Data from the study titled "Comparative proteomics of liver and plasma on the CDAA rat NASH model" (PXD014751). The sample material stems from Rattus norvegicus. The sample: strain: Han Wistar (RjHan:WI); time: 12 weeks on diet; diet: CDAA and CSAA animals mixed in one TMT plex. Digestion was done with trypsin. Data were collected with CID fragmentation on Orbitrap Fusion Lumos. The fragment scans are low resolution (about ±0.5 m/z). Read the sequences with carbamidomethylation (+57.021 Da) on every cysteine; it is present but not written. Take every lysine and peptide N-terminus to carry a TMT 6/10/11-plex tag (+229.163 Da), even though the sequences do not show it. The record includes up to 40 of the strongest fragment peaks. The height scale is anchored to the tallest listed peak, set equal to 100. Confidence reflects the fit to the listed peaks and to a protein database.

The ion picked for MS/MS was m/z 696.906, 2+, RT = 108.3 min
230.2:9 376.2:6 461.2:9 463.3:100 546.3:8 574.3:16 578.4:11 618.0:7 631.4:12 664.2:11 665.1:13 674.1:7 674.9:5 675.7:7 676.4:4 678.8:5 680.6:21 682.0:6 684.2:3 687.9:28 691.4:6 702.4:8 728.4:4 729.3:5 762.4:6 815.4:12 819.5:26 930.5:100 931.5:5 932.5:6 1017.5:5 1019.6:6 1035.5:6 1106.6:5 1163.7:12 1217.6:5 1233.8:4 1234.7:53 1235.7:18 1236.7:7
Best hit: GSSIGAIDSK, 99%
Theoretical neutral mass: 1391.8026 Da; Share of listed intensity explained: 64%; Cleavages seen: 9 of 9; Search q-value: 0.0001; Cleavage: one end was not made by the enzyme
Marked peaks:
- y1, 376.2
- y2, 463.3
- y3, 578.4
- y4, 691.4
- y5, 762.4
- y6, 819.5
- y7, 932.5
- y8, 1019.6
- y9, 1106.6
- b3, 461.2
- b4, 574.3
- b5, 631.4
- b6, 702.4
- b7, 815.4
- b8, 930.5
- b9, 1017.5
- a4, 546.3
- precursor-H2O++, 687.9
- b8 M+1, 931.5